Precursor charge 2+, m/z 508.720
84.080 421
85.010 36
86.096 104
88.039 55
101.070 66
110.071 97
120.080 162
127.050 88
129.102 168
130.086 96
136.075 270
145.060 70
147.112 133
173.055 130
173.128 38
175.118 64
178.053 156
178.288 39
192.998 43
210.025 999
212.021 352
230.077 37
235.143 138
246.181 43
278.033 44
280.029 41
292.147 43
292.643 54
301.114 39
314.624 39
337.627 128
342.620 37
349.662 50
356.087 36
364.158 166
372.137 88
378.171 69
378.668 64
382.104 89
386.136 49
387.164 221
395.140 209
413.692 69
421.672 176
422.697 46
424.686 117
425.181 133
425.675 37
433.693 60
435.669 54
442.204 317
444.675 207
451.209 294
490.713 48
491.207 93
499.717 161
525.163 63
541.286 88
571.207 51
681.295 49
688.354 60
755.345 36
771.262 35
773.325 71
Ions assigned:
immonium K-NH3: 84.080
a1: 88.039
immonium F: 120.080
y1-H2O: 129.102
y1-NH3: 130.086
a2: 145.060
y1: 147.112
b2: 173.055
y2: 246.181
b4: 301.114
y6-H2O 2+: 349.662
y7-H2O 2+: 378.171
y7-NH3 2+: 378.668
y8-H2O 2+: 413.692
y8 2+: 422.697
y9-H2O 2+: 442.204
y9 2+: 451.209
parent-H2O 2+: 499.717
y7-H2O: 755.345
b8: 771.262
Best hit: DGAGDVAFVK, carrying a calcium ion in place of two protons (+37.947 Da) at an undetermined site (confidence 0.90)
Taxon: Homo sapiens

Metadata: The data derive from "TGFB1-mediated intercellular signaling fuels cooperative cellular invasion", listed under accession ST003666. Biological source: Homo sapiens. The sample: material: conditioned medium; strain: leader subpopulation. Digested with trypsin. Peptides were fragmented with HCD and the spectra were recorded on Thermo Orbitrap Fusion Lumos Tribrid.